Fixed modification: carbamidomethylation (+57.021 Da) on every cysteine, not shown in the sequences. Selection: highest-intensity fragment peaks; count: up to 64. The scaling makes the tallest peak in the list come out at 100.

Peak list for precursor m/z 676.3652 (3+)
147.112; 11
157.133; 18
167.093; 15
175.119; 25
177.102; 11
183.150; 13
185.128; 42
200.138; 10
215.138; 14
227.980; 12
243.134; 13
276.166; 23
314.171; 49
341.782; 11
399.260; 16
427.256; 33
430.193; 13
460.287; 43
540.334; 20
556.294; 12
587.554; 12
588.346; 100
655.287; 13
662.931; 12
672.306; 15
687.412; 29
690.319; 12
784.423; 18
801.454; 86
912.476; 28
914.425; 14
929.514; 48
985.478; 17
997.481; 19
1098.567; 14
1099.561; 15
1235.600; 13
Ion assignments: y1 +R = 175.119, y2 +T = 276.166, y4 +AL = 460.287, y5 +Q = 588.346, y6 +V = 687.412, y7 +N = 801.454, y8 +Q = 929.514, b2 +LA = 185.128, b3 +E = 314.171, b4 +I = 427.256, b5 +L = 540.334, b9 = 985.478, b10 +L = 1098.567, y7-NH3 = 784.423, a2 = 157.133, a4 = 399.260, internal-LT = 215.138, internal-EI = 243.134, internal-SDNL = 430.193, b10 iso1 = 1099.561
Best match: LAEILESDNLQNVQALTR
P(correct): 0.99
Formula: C86H147N25O31
Calculated mass: 2026.0695 Da
Backbone bonds with an ion: 12 of 17
Observed mass: 2026.074 Da

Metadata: Source organism: Arabidopsis thaliana. Enzyme: trypsin.